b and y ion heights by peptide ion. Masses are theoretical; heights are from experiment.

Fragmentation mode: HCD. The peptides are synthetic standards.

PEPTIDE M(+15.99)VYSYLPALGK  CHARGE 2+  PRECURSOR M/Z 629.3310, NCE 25
147.11  2 y(1)
204.13  13 y(2)
247.11  54 b(2)
317.22  4 y(3)
388.26  2 y(4)
410.17  33 b(3)
485.31  44 y(5)
497.21  5 b(4)
506.28  3 y(9)²⁺
598.39  16 y(6)
660.27  3 b(5)
761.46  20 y(7)
773.35  5 b(6)
848.49  52 y(8)
941.44  1 b(8)
1011.55  100 y(9)
1054.53  2 b(9)
1110.62  5 y(10)

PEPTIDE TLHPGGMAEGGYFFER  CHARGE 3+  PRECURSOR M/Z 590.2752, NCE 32
175.12  23 y(1)
215.14  1 b(2)
226.12  1 y(3)²⁺
282.15  1 b(6)²⁺
299.65  8 y(4)²⁺
304.16  16 y(2)
347.67  3 b(7)²⁺
352.20  37 b(3)
381.18  5 y(5)²⁺
383.19  6 b(8)²⁺
447.71  4 b(9)²⁺
451.23  68 y(3)
476.22  1 b(10)²⁺
504.73  1 b(11)²⁺
506.27  1 b(5)
563.29  14 b(6)
598.30  100 y(4)
694.33  37 b(7)
709.31  1 y(13)²⁺
761.36  23 y(5)
765.37  35 b(8)
818.38  25 y(6)
875.40  65 y(7)
894.41  11 b(9)
951.44  4 b(10)
1004.45  14 y(8)
1008.46  18 b(11)
1075.48  3 y(9)
1171.52  4 b(12)
1318.59  1 b(13)
1320.57  1 y(12)

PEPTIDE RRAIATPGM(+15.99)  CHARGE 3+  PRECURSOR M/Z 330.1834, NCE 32
157.11  16 b(2)²⁺
166.05  50 y(1)
192.63  13 b(3)²⁺
223.07  8 y(2)
249.17  10 b(4)²⁺
284.69  39 b(5)²⁺
335.21  100 b(6)²⁺
383.74  15 b(7)²⁺
412.25  44 b(8)²⁺

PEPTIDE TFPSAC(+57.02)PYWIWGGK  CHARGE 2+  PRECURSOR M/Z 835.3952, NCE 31
147.11  12 y(1)
204.13  11 y(2)
249.12  22 b(2)
261.16  45 y(3)
447.24  66 y(4)
503.76  8 y(8)²⁺
560.32  35 y(5)
583.78  6 y(9)²⁺
711.34  64 y(12)²⁺
746.40  29 y(6)
909.46  9 y(7)
1006.51  100 y(8)
1166.55  32 y(9)
1237.58  21 y(10)
1324.61  29 y(11)
1421.67  22 y(12)

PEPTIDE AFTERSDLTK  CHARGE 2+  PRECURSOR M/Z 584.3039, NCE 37
147.11  35 y(1)
219.11  13 b(2)
248.16  25 y(2)
320.16  2 b(3)
360.21  1 y(6)²⁺
361.24  9 y(3)
404.19  1 b(7)²⁺
424.73  1 y(7)²⁺
449.20  1 b(4)
475.25  4 y(8)²⁺
476.27  1 y(4)
511.25  1 b(9)²⁺
548.79  7 y(9)²⁺
563.30  2 y(5)
605.30  5 b(5)
692.34  2 b(6)
719.40  3 y(6)
807.36  100 b(7)
848.45  5 y(7)
920.45  23 b(8)
949.49  29 y(8)
1021.49  8 b(9)
1096.56  3 y(9)

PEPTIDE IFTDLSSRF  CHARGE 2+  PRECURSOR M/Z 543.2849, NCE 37
166.09  1 y(1)
261.16  17 b(2)
322.19  2 y(2)
362.21  1 b(3)
409.22  6 y(3)
460.75  1 b(8)²⁺
477.23  2 b(4)
496.25  26 y(4)
609.34  58 y(5)
724.36  31 y(6)
825.41  100 y(7)
920.48  1 b(8)
972.48  30 y(8)

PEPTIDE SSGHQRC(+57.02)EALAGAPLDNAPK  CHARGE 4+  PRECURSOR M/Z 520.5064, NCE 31
147.11  5 y(1)
175.07  1 b(2)
244.17  19 y(2)
315.20  3 y(3)
377.71  82 y(7)²⁺
407.17  1 b(7)²⁺
413.23  1 y(8)²⁺
429.25  8 y(4)
471.70  13 b(8)²⁺
507.21  58 b(9)²⁺
544.27  31 y(5)
563.76  42 b(10)²⁺
599.28  29 b(11)²⁺
627.79  100 b(12)²⁺
657.36  30 y(6)
663.30  38 b(13)²⁺
713.85  1 y(14)²⁺
754.41  36 y(7)
942.38  1 b(8)
1013.42  4 b(9)
1254.56  1 b(12)